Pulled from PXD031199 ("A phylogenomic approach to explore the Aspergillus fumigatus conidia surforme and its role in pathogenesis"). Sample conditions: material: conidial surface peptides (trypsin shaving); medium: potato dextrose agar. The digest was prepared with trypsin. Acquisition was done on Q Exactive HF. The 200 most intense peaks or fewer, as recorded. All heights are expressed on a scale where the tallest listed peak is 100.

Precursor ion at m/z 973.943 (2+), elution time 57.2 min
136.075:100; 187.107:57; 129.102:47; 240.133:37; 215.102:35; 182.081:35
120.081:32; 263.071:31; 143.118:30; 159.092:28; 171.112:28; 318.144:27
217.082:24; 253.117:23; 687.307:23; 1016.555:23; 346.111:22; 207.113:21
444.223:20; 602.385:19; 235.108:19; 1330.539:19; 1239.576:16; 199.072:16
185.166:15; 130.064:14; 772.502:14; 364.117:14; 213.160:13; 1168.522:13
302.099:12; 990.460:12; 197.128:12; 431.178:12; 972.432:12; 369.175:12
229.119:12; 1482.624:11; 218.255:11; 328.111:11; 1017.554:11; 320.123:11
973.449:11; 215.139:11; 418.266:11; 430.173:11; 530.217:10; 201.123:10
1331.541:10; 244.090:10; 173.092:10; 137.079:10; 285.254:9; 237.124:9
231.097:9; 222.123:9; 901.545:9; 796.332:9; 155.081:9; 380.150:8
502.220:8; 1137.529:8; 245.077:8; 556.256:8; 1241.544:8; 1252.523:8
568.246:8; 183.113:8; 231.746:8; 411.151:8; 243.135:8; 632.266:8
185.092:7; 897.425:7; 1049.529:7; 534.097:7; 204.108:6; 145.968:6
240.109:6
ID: EKWQDFGVM[Oxidation]DTEIVAY
Confidence: 85%
Alternatives: other 15%
PTMs: oxidation on M9
Molecular formula: C88H127N19O29S
Theoretical neutral mass: 1945.8768 Da
Explained intensity: 31%
Cleavages seen: 7 of 15
Measured neutral mass: 1945.871 Da
Peak annotations:
120.081: imm F
136.075: imm Y
137.079: imm Y M+1
159.092: imm W
182.081: y1+
235.108: y2-H2O+
240.133: b2-H2O+
253.117: y2+
320.123: DFG internal
364.117: M[Oxidation]DT internal
430.173: WQD internal
444.223: b3+
687.307: b5+
990.460: b8+
1252.523: b10+
1482.624: b12+